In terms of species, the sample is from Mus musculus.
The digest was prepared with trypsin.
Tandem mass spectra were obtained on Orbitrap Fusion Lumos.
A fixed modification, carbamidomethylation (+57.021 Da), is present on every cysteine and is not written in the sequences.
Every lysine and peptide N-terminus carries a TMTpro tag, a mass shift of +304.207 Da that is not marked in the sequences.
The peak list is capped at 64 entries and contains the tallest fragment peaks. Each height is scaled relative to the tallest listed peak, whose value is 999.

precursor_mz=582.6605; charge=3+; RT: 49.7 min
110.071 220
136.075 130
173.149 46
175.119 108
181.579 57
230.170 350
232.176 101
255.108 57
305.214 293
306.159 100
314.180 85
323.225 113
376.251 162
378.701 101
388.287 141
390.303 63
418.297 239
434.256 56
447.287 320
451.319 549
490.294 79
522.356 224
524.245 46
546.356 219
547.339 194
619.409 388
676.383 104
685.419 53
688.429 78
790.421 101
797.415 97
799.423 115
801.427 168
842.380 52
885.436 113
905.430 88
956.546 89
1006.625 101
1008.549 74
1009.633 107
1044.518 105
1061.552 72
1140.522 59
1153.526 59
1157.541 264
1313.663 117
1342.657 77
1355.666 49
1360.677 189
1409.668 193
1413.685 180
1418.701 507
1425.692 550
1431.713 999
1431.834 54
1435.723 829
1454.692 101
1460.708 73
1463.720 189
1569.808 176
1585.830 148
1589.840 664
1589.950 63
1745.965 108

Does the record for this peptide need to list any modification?
Nope.

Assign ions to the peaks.
y1 = 451.319, y2 = 522.356, y3 = 685.419, y5 = 956.546, b1 = 418.297, b2 = 547.339, b4 = 790.421, b6 = 1061.552, b6-NH3 = 1044.518, a1 = 390.303, precursor = 1745.965, imm. Y = 136.075, intact tag = 305.214

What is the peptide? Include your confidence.
LEQDRDYAK
Estimated confidence: near certain
Runners-up: none close

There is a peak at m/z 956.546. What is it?
You are looking at y5 at m/z 956.546, which corresponds to the last 5 residues (RDYAK), charge 1+.

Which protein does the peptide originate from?
Serine/threonine-protein kinase 10 (Stk10, O55098), residues 643 to 651.

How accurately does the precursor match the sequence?
The mass error is -0.5 ppm, as the calculated m/z is 582.6608.